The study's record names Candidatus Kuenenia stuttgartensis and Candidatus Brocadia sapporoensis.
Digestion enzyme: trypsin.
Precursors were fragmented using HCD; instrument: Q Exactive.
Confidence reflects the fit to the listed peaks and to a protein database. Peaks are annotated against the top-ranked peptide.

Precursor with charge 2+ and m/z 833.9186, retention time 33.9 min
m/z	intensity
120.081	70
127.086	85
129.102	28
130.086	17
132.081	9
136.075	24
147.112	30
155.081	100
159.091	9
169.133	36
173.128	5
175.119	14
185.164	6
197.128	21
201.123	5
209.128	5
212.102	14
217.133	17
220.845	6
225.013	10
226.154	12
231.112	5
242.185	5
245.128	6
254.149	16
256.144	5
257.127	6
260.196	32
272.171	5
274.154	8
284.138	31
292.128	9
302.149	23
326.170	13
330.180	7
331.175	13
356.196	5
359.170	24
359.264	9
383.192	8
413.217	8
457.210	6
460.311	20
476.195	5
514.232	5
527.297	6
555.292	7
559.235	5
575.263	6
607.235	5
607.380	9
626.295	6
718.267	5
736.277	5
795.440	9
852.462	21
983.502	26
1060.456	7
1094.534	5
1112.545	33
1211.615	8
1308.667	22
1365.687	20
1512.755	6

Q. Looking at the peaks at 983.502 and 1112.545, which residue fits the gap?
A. A difference of 129.043 is observed; it matches glutamate (E), residue mass 129.043.

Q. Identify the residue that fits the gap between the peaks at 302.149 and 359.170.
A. The interval measures 57.021 and matches glycine (G), residue mass 57.021.

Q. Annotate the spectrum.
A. y(1) at 147.112 | y(2) at 260.196 | y(3) at 359.264 | y(4) at 460.311 | y(5) at 607.380 | y(7) at 795.440 | y(8) at 852.462 | y(9) at 983.502 | y(10) at 1112.545 | y(11) at 1211.615 | y(12) at 1308.667 | y(13) at 1365.687 | y(14) at 1512.755 | b(2) at 155.081 | b(3) at 302.149 | b(4) at 359.170 | b(6) at 555.292 | b(11) at 1060.456 | y(1)-H2O at 129.102 | y(1)-NH3 at 130.086 | y(2)-H2O at 242.185 | y(10)-H2O at 1094.534 | b(3)-H2O at 284.138 | a(2) at 127.086 | a(3) at 274.154 | a(4) at 331.175 | a(6) at 527.297 | internal PV-CO at 169.133 | internal TV-CO at 173.128 | internal PV at 197.128 | internal TV at 201.123 | internal PF-CO at 217.133 | internal PF at 245.128 | internal GPV at 254.149 | internal PVE at 326.170 | internal GPVE at 383.192 | internal PVEM at 457.210 | internal PVEMG at 514.232 | imm. F at 120.081

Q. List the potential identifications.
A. GPFGPVEMGGMFTVLK
Probability correct: 0.99
Close rivals: -

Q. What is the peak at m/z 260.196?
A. Assignment for m/z 260.196: y(2), i.e. the last 2 residues (LK), charge 1+.

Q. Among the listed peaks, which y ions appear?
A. y1, y2, y3, y4, y5, y7, y8, y9, y10, y11, y12, y13 and y14.

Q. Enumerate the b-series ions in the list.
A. b2, b3, b4, b6 and b11.

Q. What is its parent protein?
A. Putative multicopper oxidase sufI (sufI, Q1Q4W7, Kuenenia stuttgartiensis), residues 383 to 398.